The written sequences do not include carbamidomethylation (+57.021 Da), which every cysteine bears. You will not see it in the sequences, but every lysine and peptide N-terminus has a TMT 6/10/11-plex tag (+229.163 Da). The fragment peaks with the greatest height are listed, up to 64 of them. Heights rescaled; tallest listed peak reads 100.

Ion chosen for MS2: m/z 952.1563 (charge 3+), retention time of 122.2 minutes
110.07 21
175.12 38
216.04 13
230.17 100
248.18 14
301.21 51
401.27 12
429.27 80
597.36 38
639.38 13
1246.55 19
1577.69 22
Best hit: AQPAPKPEPSFSEY(ph)ASVQVQR
Chance of being right: 85%
Lower-ranked matches: none of these (15%)
PTMs: phosphorylation on Y14 | Chemical formula: C119[13C]8H199N30[15N]2O40P | Precursor mass error: +0.1 ppm | Matched intensity: 92% | Bond coverage: 6 of 20 | Measured neutral mass: 2853.447 Da | Order not shown by the fragments: P3-A4, P5-E8, P9-F11, S12-Q20
Peak identities: y1 +R 175.12, y10 1246.55, y13 +PSF 1577.69, b1 +A 301.21, b2 +Q 429.27, b4 +PA 597.36, b8^2+ 639.38, a2 401.27, Imm-Y(ph) 216.04, cleaved tag 230.17

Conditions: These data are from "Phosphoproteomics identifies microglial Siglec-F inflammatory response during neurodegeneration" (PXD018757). The sample analysed here came from Mus musculus. The sample: method: TMT labelled, phosphopeptide enrichment, LC-MS/MS; extract: phosphotyrosine enrichment. The proteins underwent trypsin digestion. The data were collected using HCD fragmentation.